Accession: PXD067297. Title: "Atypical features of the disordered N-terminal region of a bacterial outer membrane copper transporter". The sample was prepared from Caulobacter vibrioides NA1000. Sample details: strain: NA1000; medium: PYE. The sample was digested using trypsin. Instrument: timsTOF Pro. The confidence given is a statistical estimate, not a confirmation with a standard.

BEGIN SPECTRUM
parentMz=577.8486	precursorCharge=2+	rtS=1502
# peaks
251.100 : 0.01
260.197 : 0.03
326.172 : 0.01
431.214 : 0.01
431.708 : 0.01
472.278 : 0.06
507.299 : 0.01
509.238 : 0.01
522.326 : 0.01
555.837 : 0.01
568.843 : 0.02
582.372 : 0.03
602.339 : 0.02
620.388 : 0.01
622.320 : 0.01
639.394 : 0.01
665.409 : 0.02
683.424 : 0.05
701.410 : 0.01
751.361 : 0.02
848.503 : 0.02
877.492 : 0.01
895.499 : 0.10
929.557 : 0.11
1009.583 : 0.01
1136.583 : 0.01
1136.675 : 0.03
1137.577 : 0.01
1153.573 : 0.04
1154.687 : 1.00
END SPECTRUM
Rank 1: RVAAALTPDLK
Est. probability: 0.90
PTMs: none
Chemical formula: C51H91N15O15
Monoisotopic mass: 1153.6819 Da
Explained intensity: 77%
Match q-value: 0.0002
Protein: 3-isopropylmalate dehydrogenase (leuB, Q9ABN3)
Residues: 22-32
Stretches of unproven order: R1-L6, P8-D9, L10-K11
Assigned peaks: 260.197 (y(2)); 472.278 (y(4)); 568.843 (parent-H2O 2+); 582.372 (b(6)); 665.409 (b(7)-H2O); 683.424 (b(7)); 877.492 (b(9)-H2O); 895.499 (b(9)); 1154.687 (parent)